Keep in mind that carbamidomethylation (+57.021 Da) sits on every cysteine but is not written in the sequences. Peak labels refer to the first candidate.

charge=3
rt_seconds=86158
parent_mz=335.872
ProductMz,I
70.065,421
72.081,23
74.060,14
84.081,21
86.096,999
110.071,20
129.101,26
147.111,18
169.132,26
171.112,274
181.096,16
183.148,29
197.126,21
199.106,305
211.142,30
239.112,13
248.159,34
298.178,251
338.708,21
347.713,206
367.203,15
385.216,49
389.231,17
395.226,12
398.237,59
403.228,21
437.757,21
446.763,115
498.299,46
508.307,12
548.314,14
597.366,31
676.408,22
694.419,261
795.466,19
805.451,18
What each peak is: 86.096: immonium L/I, 70.065: immonium P, 199.106: internal-PT, 171.112: internal-PT-28, 694.419: y6, 298.178: y8(3+), 347.713: y6(2+), 446.763: y8(2+), 398.237: y7(2+), 385.216: y3, 498.299: y4, 248.159: y2, 597.366: y5, 211.142: b2, 183.148: a2, 129.101: y1-18, 169.132: internal-PV-28, 72.081: immonium V, 676.408: y6-18, 197.126: internal-PV, 437.757: y8-18(2+), 338.708: y6-18(2+), 84.081: immonium K-17, 110.071: immonium H, 795.466: y7, 147.111: y1, 389.231: y7-18(2+), 181.096: internal-PT-18, 367.203: y3-18, 548.314: internal-PVIHT, 74.060: y1(2+), 239.112: internal-HT, 395.226: internal-PTPV, 508.307: b5
Rank 1: IPTPVIHTK (secure)
Monoisotopic mass: 1004.6019 Da | Backbone bonds with an ion: 8 of 8 | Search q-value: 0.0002 | Organism: Homo sapiens | Order not fixed by the main ion series: none

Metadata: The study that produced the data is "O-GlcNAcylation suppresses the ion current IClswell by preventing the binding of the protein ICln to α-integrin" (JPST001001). The analysed material came from Homo sapiens. The study asks how O-GlcNAcylation of the protein ICln controls the swelling-activated chloride current IClswell and regulatory volume decrease in a human renal cell line. ICln was immunoprecipitated and the gel band analysed by mass spectrometry to find O-GlcNAcylated residues. The deposit holds a single immunoprecipitate band and its identification result. Proteins were proteolysed with trypsin. These spectra were measured on Q Exactive.